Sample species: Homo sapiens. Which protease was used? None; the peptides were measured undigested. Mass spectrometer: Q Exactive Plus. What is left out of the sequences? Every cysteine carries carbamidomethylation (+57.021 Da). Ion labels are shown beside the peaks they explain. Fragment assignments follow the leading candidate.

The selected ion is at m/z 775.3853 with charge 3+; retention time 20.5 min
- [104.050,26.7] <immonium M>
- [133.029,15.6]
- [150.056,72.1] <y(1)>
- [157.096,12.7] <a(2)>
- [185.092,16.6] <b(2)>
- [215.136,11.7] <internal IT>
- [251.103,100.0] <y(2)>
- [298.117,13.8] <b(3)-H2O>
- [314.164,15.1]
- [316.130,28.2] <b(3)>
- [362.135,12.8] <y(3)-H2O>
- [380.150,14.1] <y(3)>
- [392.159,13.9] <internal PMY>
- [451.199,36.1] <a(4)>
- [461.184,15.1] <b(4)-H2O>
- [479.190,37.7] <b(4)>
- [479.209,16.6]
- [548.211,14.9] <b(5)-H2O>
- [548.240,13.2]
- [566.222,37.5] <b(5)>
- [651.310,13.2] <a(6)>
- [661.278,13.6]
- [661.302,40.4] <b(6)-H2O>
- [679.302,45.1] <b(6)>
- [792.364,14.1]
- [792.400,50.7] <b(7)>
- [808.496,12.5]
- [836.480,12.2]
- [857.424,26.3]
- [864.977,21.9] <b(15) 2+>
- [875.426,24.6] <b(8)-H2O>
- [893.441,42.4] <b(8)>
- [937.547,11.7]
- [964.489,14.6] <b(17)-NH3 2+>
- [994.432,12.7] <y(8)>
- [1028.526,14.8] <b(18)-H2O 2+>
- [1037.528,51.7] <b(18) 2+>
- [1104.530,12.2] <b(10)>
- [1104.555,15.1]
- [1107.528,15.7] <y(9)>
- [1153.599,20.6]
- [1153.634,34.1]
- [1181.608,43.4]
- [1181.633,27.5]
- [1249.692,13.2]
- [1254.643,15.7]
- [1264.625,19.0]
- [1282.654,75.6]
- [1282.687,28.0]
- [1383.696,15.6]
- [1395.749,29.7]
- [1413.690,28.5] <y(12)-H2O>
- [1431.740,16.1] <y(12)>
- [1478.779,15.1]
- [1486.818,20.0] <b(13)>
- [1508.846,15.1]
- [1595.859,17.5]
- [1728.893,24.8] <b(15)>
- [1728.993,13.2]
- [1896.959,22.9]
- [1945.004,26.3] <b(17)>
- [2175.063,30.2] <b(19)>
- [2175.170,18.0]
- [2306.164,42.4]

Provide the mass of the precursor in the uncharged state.
The expression (m/z − 1.00728) × 3 evaluates to 2323.134 Da.

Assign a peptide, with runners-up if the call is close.
SPMYSIITPNILRLESEETM (very high, 99%)

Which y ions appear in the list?
y1, y2, y3, y8, y9 and y12.

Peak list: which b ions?
b2, b3, b4, b5, b6, b7, b8, b10, b13, b15, b17, b18 and b19.